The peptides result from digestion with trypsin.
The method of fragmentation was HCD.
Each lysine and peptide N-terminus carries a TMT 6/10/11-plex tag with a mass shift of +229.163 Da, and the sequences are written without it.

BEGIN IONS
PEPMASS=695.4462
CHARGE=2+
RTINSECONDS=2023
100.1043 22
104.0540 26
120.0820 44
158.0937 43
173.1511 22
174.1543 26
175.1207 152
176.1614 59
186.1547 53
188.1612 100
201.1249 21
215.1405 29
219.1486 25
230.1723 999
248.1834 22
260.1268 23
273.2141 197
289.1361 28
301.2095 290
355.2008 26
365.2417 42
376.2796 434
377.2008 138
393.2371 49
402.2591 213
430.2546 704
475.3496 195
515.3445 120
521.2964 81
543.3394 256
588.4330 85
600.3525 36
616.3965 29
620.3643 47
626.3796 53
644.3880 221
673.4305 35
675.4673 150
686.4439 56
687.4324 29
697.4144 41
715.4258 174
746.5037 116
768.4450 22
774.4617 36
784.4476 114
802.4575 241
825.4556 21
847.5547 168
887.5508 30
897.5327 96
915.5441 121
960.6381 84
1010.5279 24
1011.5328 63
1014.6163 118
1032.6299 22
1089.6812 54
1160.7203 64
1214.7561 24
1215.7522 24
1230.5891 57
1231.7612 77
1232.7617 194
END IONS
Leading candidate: AEITASLVK (99%)
Theoretical neutral mass: 1388.8645 Da | Precursor error: +9.6 ppm | Backbone bonds with an ion: 8 of 8 | Measured neutral mass: 1388.878 Da | Order not fixed by the main ion series: none
Interpreted peaks:
201.1249: int. SL
215.1405: int. IT
230.1723: whole tag
260.1268: int. TAS
273.2141: a1
301.2095: b1
365.2417: y5-NH3++
376.2796: y1
402.2591: a2
430.2546: b2
475.3496: y2
515.3445: a3
543.3394: b3
588.4330: y3
616.3965: a4
626.3796: b4-H2O
644.3880: b4
675.4673: y4
686.4439: precursor-H2O++
687.4324: a5
697.4144: b5-H2O
715.4258: b5
746.5037: y5
774.4617: a6
784.4476: b6-H2O
802.4575: b6
847.5547: y6
887.5508: a7
897.5327: b7-H2O
915.5441: b7
960.6381: y7
1014.6163: b8
1089.6812: y8